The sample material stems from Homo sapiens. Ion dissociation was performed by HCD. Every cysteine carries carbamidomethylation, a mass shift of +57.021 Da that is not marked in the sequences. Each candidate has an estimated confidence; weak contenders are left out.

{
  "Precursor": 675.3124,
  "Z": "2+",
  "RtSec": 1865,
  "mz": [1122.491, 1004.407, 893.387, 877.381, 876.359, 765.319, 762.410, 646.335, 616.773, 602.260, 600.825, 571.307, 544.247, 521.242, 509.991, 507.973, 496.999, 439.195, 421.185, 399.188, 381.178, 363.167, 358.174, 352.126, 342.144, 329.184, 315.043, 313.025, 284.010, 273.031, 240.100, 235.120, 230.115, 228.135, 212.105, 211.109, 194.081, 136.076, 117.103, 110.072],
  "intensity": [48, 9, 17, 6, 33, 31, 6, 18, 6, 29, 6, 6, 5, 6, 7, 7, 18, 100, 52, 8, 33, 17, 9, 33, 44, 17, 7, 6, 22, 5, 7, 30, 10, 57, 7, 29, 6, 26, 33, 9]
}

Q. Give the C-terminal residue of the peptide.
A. Glutamate (E).

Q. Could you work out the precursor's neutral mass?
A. 1348.610 Da, calculated as (m/z − 1.00728) × 2.

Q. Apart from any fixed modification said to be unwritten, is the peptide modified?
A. The answer is no.

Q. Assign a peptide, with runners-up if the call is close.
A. VQTQQYYPHGE
Probability correct: 99%

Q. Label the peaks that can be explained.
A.
mz,ion
342.14,y(3)+
439.20,y(4)+
602.26,y(5)+
765.32,y(6)+
893.39,y(7)+
1122.49,y(9)+
228.14,b(2)+
329.18,b(3)+
421.19,y(4)-H2O+
876.36,y(7)-NH3+
1004.41,y(8)-NH3+
616.77,y(10)-H2O++
211.11,b(2)-NH3+
212.11,int(QT-H2O)
230.12,int(QT)
235.12,int(PH)
358.17,int(QTQ)
110.07,Imm-H
136.08,Imm-Y

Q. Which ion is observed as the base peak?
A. The peak at m/z 439.195 is the ion y(4)+, which here means the last 4 residues (PHGE), charge 1+.